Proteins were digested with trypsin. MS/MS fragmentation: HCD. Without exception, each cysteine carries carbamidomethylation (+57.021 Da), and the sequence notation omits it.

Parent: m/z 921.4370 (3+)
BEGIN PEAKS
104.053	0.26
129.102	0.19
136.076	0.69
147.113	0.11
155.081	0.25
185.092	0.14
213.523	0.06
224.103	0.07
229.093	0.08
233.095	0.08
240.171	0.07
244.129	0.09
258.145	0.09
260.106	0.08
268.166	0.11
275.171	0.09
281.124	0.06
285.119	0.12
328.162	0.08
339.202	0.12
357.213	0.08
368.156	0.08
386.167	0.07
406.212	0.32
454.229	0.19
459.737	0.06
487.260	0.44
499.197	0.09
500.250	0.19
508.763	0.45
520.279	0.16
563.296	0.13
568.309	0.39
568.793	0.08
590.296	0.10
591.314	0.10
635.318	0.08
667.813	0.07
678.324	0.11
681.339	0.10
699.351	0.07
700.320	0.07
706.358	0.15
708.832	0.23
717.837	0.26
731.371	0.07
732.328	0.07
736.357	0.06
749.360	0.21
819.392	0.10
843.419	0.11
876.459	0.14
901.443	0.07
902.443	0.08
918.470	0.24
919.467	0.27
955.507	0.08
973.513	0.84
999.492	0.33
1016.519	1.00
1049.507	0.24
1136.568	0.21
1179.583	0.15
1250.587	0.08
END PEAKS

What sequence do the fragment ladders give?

Precursor m/z = 921.4370, charge = 3+, neutral mass = 2761.289 Da.

The y ions, taken from the C-terminus, build up from water plus a proton (19.018):
y1 147.113: +128.095 = K
y2 275.171: +128.058 = Q
y3 406.212: +131.041 = M
y4 563.296: +157.084 = R(+0.98)
y5 678.324: +115.028 = D
y6 749.360: +71.036 = A
y8 919.467: +170.107 = a gap, perhaps A + V, or G + L/I
y9 1016.519: +97.052 = P
y10 1179.583: +163.064 = Y
The whole peptide (MH+) lies 1582.71 above the last y ion, matching an open gap

Series: b; read from: N-terminus; start: a proton (1.007):
b2 244.129: +243.122 = a gap, perhaps D + K, or R + S
b3 357.213: +113.084 = L/I
b4 520.279: +163.066 = Y
b5 591.314: +71.035 = A
b7 819.392: +228.078 = a gap, perhaps M + P, or N + N
b8 918.470: +99.078 = V
b9 1049.507: +131.037 = M
b? 1250.587: +201.080 = a gap, perhaps N + S

b 1250.587 plus y 1179.583 differs from the neutral mass plus two protons by 333.13 = a gap, perhaps F + W, or M(+15.99) + W

The steps fix [gap 243.122]LYA[gap 228.078]VM[gap 201.080][gap 333.13]YP[gap 170.107]ADR(+0.98)MQK, where a mass stands for residues that they leave open. L is written for L/I.

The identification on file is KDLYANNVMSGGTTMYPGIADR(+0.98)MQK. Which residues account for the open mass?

243.122 = KD (calculated 243.122)
228.078 = NN (calculated 228.086)
201.080 = SGG (calculated 201.075)
333.13 = TTM (calculated 333.136)
170.107 = GI (calculated 170.106)
Whole peptide: calculated 2761.287 Da, measured 2761.289.

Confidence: highly likely
Explained peaks: y9 1016.519; Y immonium 136.076; y9^2 508.763; y9-NH3 999.492; y3 406.212; y8 919.467; b14-H2O^2 717.837; M immonium 104.053; int(PG) 155.081; b8 918.470; b9 1049.507; y6 749.360; y1-H2O 129.102; int(PGIAD) 454.229; y9-NH3^2 500.250; b4 520.279; y10 1179.583; y4 563.296; b3-H2O 339.202; y1 147.113; y5 678.324; int(PGI) 268.166; y10^2 590.296; b7 819.392; b5 591.314; b2 244.129; y2-NH3 258.145; y2 275.171; b12 1250.587; y8-NH3 902.443; int(TM) 233.095; b3 357.213; int(MQ) 260.106; int(NNV) 328.162; int(NN) 229.093; b8-NH3 901.443; y6-NH3 732.328; b8^2 459.737